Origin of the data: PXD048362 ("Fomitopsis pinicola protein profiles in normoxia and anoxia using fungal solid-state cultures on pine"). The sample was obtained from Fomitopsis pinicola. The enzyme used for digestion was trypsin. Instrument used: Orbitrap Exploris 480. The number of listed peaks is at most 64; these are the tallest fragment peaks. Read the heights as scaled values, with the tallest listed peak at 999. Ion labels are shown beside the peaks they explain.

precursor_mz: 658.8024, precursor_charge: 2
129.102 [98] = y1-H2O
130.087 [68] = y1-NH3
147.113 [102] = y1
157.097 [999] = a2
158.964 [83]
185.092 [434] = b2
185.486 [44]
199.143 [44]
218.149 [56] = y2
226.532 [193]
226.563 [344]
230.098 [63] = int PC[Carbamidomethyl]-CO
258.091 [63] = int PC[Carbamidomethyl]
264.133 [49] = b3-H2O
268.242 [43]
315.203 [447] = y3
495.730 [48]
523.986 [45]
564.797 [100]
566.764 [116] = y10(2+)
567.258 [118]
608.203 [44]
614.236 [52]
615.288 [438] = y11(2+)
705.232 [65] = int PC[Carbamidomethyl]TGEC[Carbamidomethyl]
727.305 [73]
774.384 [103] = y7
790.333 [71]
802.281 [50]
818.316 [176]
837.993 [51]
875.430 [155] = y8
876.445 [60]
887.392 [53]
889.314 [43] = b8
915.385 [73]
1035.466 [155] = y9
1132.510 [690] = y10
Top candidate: SPPC[Carbamidomethyl]TGEC[Carbamidomethyl]IPAK (confidence 99%)
PTMs: carbamidomethylation on C4 and carbamidomethylation on C8
Molecular formula: C54H89N15O19S2
Precursor mass error: +0.1 ppm
Backbone bonds with an ion: 9 of 11
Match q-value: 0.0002
From protein: Sphingomyelin phosphodiesterase (FOMPIDRAFT_1161486, S8EEA9)
Protein positions: 644-655
Residues the ladder does not order: G6-C8